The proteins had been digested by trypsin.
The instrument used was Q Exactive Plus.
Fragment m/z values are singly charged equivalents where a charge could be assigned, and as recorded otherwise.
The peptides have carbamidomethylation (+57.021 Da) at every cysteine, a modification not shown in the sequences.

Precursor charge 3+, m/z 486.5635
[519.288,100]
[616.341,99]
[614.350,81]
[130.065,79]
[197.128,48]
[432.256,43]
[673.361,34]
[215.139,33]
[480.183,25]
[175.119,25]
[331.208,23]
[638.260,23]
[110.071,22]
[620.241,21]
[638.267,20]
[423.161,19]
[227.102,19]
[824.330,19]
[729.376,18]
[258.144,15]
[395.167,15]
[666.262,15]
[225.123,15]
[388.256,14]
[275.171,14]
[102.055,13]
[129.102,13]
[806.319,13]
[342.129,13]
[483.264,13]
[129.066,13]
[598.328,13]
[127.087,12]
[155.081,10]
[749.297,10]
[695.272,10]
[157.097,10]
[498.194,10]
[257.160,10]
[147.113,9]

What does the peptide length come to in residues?
Residues: 14.

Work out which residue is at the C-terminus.
Arginine (R).

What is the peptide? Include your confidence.
ESSHGWTGPSTGVR
Chance of being right: 99%

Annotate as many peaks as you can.
y1 175.12 | y3 331.21 | y4 432.26 | y5 519.29 | y6 616.34 | y7 673.36 | b5 498.19 | y2-NH3 257.16 | y6-H2O 598.33 | b4-H2O 423.16 | b5-H2O 480.18 | b6-H2O 666.26 | b8-H2O 824.33 | a1 102.06 | int GP-CO 127.09 | int GV-CO 129.10 | int GP 155.08 | int GV 157.10 | int TGV 258.14 | imm. H 110.07

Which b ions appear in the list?
b5.

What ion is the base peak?
Ion: y5. m/z: 519.288. Corresponds to the last 5 residues (STGVR), charge 1+.

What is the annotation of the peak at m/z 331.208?
m/z 331.208 is identified as y3, representing the last 3 residues (GVR), charge 1+.